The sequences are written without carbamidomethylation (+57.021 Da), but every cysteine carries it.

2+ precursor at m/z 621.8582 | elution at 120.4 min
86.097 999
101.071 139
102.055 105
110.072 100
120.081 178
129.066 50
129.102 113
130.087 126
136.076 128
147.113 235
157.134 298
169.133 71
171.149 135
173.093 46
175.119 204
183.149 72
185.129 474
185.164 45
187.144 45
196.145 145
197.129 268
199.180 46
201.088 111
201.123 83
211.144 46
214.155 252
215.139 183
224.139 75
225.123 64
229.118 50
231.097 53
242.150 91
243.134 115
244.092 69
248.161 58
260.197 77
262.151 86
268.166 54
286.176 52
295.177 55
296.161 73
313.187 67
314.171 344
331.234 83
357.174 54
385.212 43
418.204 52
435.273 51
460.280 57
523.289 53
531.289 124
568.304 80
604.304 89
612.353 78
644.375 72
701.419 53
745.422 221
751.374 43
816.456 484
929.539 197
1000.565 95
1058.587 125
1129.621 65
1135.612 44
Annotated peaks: {"86.097": "Imm-L/I", "102.055": "Imm-E", "157.134": "a2", "173.093": "internal AT", "175.119": "y1", "185.129": "b2", "187.144": "internal TI-CO", "197.129": "internal TI-H2O", "201.088": "internal AE", "215.139": "internal TI", "225.123": "internal EI-H2O", "243.134": "internal EI", "244.092": "internal NE", "286.176": "a3", "296.161": "b3-H2O", "314.171": "b3", "357.174": "internal LNE", "418.204": "y3", "531.289": "y4", "644.375": "y5", "745.422": "y6", "816.456": "y7", "929.539": "y8", "1058.587": "y9", "1129.621": "y10"}
Sequence: IAEIATILNER 0.99
Modifications: none
Share of listed intensity explained: 59%
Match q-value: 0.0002
Source protein: Conserved secreted protein (CELE_K02F2.5, O44983)
Organism: Caenorhabditis elegans
Order not fixed by the main ion series: N9-E10

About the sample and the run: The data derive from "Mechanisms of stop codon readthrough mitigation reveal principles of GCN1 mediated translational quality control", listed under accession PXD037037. Species in the dataset: Caenorhabditis elegans and Homo sapiens. Proteolysis was carried out with trypsin. Which instrument and fragmentation? Q Exactive HF and HCD.